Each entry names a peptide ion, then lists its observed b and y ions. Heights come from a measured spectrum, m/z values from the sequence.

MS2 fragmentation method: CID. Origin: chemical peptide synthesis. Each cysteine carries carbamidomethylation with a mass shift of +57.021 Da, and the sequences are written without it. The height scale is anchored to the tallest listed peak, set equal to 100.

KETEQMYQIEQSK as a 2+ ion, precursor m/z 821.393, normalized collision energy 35
234.145, 3 y2
258.145, 9 b2
359.193, 10 b3
362.203, 17 y3
455.702, 8 b7 2+
488.235, 17 b4
491.246, 40 y4
519.732, 4 b8 2+
576.274, 4 b9 2+
577.779, 1 y9 2+
604.330, 52 y5
616.294, 13 b5
640.795, 6 b10 2+
642.300, 3 y10 2+
692.824, 7 y11 2+
704.824, 7 b11 2+
732.389, 46 y6
747.334, 38 b6
748.340, 23 b12 2+
757.346, 27 y12 2+
895.452, 100 y7
910.398, 37 b7
1026.492, 77 y8
1038.456, 47 b8
1151.540, 74 b9
1154.551, 71 y9
1280.583, 64 b10
1283.594, 29 y10
1384.641, 80 y11
1408.641, 46 b11
1495.673, 28 b12
1513.684, 56 y12

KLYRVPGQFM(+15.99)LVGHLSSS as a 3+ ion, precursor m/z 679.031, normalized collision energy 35
242.186, 2 b2
280.114, 3 y3
281.179, 1 b4 2+
294.143, 2 y6 2+
343.677, 1 y7 2+
393.198, 4 y4
400.219, 3 y8 2+
405.250, 1 b3
407.750, 4 b7 2+
471.780, 9 b8 2+
530.257, 5 y5
545.314, 12 b9 2+
547.271, 12 y10 2+
561.351, 9 b4
587.278, 29 y6
611.300, 12 y11 2+
618.832, 25 b10 2+
639.811, 5 y12 2+
660.419, 91 b5
686.347, 6 y7
688.337, 4 y13 2+
724.908, 30 b12 2+
737.872, 3 y14 2+
753.419, 10 b13 2+
757.472, 4 b6
799.431, 16 y8
814.493, 12 b7
815.922, 7 y15 2+
821.948, 54 b14 2+
878.490, 46 b15 2+
897.454, 48 y16 2+
922.006, 35 b16 2+
942.552, 9 b8
946.466, 8 y9
953.996, 100 y17 2+
965.522, 16 b17 2+
1089.620, 1 b9
1093.535, 4 y10
1375.667, 2 y13

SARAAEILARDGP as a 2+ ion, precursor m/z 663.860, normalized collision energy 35
315.178, 4 b3
386.215, 1 b4
444.220, 3 y4
457.252, 2 b5
506.775, 2 y10 2+
515.257, 6 y5
520.304, 12 b10 2+
577.817, 100 b11 2+
584.825, 4 y11 2+
586.294, 15 b6
606.328, 10 b12 2+
620.344, 1 y12 2+
628.341, 8 y6
699.378, 7 b7
741.425, 18 y7
812.462, 10 b8
870.468, 7 y8
883.500, 8 b9
941.505, 9 y9
1012.542, 15 y10

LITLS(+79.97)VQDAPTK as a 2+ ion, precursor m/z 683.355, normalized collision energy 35
227.175, 30 b2
248.160, 5 y2
328.223, 25 b3
330.172, 15 y6 2+
345.213, 95 y3
379.706, 5 y7 2+
416.250, 70 y4
441.307, 10 b4
519.747, 5 y9 2+
531.277, 45 y5
570.271, 90 y10 2+
608.305, 10 b5
626.813, 40 y11 2+
659.336, 75 y6
758.404, 25 y7
835.432, 10 b7
925.403, 85 y8
950.459, 35 b8
1021.497, 25 b9
1038.487, 30 y9
1118.549, 45 b10
1139.534, 100 y10
1219.597, 10 b11

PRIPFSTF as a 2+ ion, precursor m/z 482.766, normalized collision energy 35
166.086, 68 y1
254.161, 17 b2
267.134, 30 y2
306.187, 2 b5 2+
354.166, 6 y3
367.245, 28 b3
400.227, 72 b7 2+
598.287, 28 y5
611.366, 40 b5
698.398, 43 b6
711.371, 15 y6
799.446, 100 b7